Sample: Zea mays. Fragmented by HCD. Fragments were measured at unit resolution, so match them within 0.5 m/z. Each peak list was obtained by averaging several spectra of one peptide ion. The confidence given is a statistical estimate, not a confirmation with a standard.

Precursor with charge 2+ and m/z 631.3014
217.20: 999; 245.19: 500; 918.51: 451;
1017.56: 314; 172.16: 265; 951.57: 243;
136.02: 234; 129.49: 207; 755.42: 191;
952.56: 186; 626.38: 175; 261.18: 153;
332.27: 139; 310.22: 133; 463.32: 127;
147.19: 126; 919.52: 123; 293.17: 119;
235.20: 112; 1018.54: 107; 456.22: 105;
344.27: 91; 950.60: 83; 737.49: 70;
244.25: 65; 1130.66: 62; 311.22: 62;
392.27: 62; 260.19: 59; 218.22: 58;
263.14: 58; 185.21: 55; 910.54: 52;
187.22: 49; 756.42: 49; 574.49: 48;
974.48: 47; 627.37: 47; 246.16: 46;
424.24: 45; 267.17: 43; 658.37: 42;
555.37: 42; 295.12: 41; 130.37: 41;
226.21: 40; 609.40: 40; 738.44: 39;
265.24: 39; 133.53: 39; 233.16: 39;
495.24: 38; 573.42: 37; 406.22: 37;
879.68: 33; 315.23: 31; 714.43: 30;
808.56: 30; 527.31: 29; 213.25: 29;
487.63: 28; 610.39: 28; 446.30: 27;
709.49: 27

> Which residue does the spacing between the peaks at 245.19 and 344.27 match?
Gap 99.08: valine (V), residue mass 99.07.

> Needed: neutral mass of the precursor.
M = (m/z − 1.00728) × 2 = 1260.588 Da.

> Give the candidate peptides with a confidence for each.
MLVYEYMANK - 99%

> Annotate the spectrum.
- 136.02: Y immonium
- 147.19: y1
- 217.20: a2
- 244.25: y2-NH3
- 245.19: b2
- 261.18: y2
- 315.23: y3-NH3
- 332.27: y3
- 344.27: b3
- 446.30: y4-NH3
- 463.32: y4
- 609.40: y5-NH3
- 626.38: y5
- 627.37: y5 M+1
- 737.49: y6-H2O
- 755.42: y6
- 756.42: y6 M+1
- 918.51: y7
- 919.52: y7 M+1
- 1017.56: y8
- 1018.54: y8 M+1
- 1130.66: y9

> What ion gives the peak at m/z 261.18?
m/z 261.18 corresponds to y2, i.e. the last 2 residues (NK), charge 1+.

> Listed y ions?
y1, y2, y3, y4, y5, y6, y7, y8 and y9.

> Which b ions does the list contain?
b2 and b3.